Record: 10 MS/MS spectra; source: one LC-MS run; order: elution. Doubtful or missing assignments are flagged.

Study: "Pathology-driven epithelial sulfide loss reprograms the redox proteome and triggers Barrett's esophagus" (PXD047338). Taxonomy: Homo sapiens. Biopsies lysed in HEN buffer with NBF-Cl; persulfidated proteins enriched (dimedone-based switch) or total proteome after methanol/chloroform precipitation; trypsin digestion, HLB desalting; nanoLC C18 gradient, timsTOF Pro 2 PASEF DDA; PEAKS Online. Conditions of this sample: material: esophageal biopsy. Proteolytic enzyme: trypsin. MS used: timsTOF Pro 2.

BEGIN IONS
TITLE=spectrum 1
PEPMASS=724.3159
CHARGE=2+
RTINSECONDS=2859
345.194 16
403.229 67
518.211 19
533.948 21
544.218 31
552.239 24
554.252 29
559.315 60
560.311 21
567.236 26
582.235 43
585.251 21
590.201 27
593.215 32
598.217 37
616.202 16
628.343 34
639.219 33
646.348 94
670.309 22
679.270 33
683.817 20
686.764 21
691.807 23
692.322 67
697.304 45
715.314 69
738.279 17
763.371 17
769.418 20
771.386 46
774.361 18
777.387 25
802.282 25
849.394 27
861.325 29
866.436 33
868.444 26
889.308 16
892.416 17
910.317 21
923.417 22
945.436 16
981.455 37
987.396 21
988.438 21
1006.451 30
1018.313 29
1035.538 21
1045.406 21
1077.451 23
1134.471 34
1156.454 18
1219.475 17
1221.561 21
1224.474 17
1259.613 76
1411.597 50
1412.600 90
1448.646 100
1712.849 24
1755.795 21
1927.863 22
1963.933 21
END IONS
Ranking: {"ELAEDGYSGVEVR with an aluminium ion in place of three protons (+23.958 Da) (unlocalised)": "high"}
Marked peaks:
m/z 646.348: y6
m/z 715.314: p-H2O^2
m/z 403.229: y3
m/z 559.315: y5
m/z 981.455: y9
m/z 1134.471: y10
m/z 628.343: y6-H2O
m/z 639.219: b6
m/z 866.436: y8
m/z 849.394: y8-NH3
m/z 802.282: b7
m/z 1045.406: b10
m/z 1156.454: b11-H2O
m/z 889.308: b8

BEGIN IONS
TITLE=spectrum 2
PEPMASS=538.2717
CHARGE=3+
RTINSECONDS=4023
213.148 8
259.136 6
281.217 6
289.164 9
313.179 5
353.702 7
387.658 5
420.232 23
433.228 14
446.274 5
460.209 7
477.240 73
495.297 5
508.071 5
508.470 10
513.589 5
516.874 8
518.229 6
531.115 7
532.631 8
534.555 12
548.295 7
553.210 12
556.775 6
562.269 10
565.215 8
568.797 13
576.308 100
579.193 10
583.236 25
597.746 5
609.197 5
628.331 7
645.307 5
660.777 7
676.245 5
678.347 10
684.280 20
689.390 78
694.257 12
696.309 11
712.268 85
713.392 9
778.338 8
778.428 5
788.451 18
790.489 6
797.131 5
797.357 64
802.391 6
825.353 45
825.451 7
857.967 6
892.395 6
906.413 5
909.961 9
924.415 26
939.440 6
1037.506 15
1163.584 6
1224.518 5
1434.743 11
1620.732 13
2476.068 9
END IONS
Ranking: {"KSDIDEIVLVGGSTR + an aluminium ion in place of three protons (+23.958 Da) (site open)": "low"}
Marked peaks:
m/z 576.308: y6
m/z 712.268: b6
m/z 689.390: y7
m/z 477.240: y5
m/z 797.357: a7
m/z 825.353: b7
m/z 924.415: b8
m/z 583.236: b5
m/z 684.280: a6
m/z 788.451: y8
m/z 1037.506: b9
m/z 568.797: b10^2
m/z 694.257: b6-H2O
m/z 565.215: b5-H2O
m/z 460.209: y5-NH3
m/z 259.136: y2-NH3
m/z 906.413: b8-H2O

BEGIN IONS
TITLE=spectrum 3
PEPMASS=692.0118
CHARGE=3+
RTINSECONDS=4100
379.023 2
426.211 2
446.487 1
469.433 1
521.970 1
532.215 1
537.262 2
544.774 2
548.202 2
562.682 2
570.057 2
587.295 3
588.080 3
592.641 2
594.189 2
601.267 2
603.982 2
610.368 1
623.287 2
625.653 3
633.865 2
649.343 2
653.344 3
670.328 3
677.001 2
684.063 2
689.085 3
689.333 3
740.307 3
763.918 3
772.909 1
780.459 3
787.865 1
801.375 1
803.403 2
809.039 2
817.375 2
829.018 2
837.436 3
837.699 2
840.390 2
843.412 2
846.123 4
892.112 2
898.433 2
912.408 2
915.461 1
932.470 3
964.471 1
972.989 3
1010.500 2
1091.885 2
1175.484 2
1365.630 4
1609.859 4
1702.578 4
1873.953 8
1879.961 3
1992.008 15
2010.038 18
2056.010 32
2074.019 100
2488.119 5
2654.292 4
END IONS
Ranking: {"EAAEM(+15.99)GK(+28.03)GSFKYAWVLDK": "very low", "EAAEM(+15.99)GKGSFK(+28.03)YAWVLDK": "very low"}
Marked peaks (best match):
m/z 2074.019: p
m/z 1873.953: y16
m/z 837.436: y14^2
m/z 763.918: y13^2
m/z 972.989: y17^2
m/z 898.433: b16-NH3^2
m/z 548.202: b5
m/z 964.471: b17^2

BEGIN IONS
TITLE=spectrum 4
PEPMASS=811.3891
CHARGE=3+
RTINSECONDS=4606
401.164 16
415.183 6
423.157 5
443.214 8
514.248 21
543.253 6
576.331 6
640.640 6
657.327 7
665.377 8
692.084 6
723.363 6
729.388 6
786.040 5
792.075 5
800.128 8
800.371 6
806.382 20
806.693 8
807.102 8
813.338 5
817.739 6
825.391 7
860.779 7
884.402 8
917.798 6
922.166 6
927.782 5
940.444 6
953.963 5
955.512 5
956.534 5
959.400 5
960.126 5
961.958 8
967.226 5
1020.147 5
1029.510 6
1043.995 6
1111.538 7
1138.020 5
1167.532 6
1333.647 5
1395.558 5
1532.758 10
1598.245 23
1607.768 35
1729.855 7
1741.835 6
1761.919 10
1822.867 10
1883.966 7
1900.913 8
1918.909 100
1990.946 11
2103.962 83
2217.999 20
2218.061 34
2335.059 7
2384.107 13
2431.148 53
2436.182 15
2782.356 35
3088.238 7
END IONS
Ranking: unassigned

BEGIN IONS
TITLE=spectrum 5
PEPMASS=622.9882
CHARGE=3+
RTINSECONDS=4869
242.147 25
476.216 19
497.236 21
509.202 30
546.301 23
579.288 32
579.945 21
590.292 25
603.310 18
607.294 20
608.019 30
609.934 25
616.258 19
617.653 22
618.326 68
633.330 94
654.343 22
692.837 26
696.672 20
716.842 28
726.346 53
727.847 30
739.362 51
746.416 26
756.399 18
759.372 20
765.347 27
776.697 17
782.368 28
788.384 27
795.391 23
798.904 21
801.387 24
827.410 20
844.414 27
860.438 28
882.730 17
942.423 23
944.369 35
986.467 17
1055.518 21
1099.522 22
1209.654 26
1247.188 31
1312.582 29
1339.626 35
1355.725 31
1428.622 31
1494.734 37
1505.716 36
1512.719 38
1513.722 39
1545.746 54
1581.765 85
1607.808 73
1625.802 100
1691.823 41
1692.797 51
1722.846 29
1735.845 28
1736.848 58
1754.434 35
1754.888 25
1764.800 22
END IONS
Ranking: {"LQLEAVNITDLSENRK with an aluminium ion in place of three protons (+23.958 Da) (unlocalised)": "high"}
Marked peaks:
m/z 1625.802: y14
m/z 633.330: y5
m/z 1607.808: y14-H2O
m/z 1736.848: y15-NH3
m/z 1513.722: y13+i
m/z 1512.719: y13
m/z 1494.734: y13-H2O
m/z 1735.845: y15-H2O
m/z 746.416: y6
m/z 242.147: b2
m/z 546.301: y4
m/z 1099.522: y9
m/z 607.294: y10^2
m/z 986.467: y8

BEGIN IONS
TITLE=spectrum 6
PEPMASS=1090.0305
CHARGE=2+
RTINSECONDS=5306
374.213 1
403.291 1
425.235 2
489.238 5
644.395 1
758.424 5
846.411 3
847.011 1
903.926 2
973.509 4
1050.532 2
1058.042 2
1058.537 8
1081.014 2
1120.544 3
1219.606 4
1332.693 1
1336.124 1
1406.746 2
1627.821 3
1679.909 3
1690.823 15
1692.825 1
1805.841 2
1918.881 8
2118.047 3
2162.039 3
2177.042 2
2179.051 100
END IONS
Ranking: {"M(+15.99)LLDPMGGIVM(+31.99)TNDGNAILR": "very low", "M(+15.99)LLDPM(+31.99)GGIVMTNDGNAILR": "very low"}
Marked peaks (best match):
m/z 2179.051: p
m/z 1690.823: y16
m/z 489.238: b4
m/z 758.424: y7
m/z 973.509: y9
m/z 1805.841: y17
m/z 1081.014: p-H2O^2
m/z 374.213: b3

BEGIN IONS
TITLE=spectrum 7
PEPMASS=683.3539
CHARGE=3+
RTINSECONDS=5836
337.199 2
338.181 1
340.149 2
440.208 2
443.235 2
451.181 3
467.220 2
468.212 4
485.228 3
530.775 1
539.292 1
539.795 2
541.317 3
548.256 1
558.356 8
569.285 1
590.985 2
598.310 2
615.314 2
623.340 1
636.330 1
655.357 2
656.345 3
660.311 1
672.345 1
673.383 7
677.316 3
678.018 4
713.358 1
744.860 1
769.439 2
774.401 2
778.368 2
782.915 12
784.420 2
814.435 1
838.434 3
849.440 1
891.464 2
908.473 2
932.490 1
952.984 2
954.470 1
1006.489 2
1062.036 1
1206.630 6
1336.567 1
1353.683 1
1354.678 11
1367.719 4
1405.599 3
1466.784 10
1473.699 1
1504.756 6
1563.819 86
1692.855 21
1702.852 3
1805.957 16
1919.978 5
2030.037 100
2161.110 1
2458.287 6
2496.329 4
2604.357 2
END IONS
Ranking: {"QNLEPLFEQYIN(+0.98)NLRR": "high"}
Marked peaks:
m/z 1563.819: y12
m/z 1692.855: y13
m/z 1805.957: y14
m/z 1466.784: y11
m/z 558.356: y4
m/z 673.383: y5
m/z 1206.630: y9
m/z 1919.978: y15
m/z 468.212: b4-NH3
m/z 838.434: y13-NH3^2
m/z 656.345: y5-NH3
m/z 485.228: b4
m/z 541.317: y4-NH3
m/z 769.439: y6-NH3
m/z 467.220: b4-H2O
m/z 615.314: internal PLFEQ
m/z 932.490: y7-NH3
m/z 338.181: b3-H2O
m/z 1473.699: b12-NH3
m/z 530.775: y8-NH3^2
m/z 539.292: y8^2
m/z 1353.683: y10
m/z 954.470: b8-NH3

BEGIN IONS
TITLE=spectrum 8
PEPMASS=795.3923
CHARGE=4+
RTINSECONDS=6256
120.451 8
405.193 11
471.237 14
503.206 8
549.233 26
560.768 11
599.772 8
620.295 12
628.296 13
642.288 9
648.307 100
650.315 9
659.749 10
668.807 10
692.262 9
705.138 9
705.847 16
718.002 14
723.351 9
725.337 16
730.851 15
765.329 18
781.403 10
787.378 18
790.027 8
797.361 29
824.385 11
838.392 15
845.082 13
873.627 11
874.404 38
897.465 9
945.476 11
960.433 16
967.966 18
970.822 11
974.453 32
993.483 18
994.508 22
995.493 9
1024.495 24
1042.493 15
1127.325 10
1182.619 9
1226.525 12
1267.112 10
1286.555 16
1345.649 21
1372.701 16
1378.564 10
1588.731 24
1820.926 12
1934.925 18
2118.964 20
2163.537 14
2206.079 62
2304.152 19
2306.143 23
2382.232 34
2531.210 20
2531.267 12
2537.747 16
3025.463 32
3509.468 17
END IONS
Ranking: {"RDNYVPEVSALDQEIIEVDPDTKEM(+31.99)LK": "very low"}
Marked peaks:
m/z 648.307: b5
m/z 2206.079: y19
m/z 874.404: b7
m/z 549.233: b4
m/z 1024.495: y17^2
m/z 1934.925: y16
m/z 993.483: y8
m/z 967.966: y16^2
m/z 1042.493: b9-H2O
m/z 2531.267: y22
m/z 668.807: y11^2
m/z 781.403: y6

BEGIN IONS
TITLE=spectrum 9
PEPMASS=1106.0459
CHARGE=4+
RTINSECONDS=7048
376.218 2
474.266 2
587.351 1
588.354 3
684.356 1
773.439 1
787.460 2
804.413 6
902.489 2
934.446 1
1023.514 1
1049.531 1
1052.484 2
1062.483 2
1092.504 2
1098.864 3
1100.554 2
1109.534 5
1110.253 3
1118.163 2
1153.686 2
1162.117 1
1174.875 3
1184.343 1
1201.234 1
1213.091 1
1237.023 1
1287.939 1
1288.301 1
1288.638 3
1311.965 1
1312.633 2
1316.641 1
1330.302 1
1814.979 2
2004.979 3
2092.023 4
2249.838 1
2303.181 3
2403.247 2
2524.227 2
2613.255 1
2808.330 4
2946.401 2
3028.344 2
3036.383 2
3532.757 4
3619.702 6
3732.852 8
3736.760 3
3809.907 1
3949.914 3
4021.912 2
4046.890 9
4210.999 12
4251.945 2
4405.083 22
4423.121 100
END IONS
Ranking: not identified

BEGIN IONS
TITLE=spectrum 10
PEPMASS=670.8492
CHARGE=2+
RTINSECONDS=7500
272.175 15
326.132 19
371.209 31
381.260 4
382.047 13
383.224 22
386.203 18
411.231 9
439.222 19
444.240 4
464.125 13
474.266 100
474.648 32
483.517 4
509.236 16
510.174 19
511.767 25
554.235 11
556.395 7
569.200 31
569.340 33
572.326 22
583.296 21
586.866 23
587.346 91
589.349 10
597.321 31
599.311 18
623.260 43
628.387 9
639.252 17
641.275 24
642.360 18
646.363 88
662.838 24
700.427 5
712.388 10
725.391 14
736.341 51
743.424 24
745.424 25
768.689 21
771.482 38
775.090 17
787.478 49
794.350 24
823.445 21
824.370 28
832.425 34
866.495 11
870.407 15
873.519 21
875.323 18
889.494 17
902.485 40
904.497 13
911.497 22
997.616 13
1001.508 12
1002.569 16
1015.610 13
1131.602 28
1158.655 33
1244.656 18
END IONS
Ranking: {"D(-18.01)LDLDSIIAEVR": "low", "DLD(-18.01)LDSIIAEVR": "low"}
Marked peaks (best match):
m/z 474.266: y4
m/z 587.346: y5
m/z 736.341: b7-H2O
m/z 787.478: y7
m/z 623.260: b6-H2O
m/z 902.485: y8
m/z 569.340: y5-H2O
m/z 641.275: b6
m/z 439.222: b4
m/z 326.132: b3
m/z 386.203: y3-NH3
m/z 554.235: b5
m/z 700.427: y6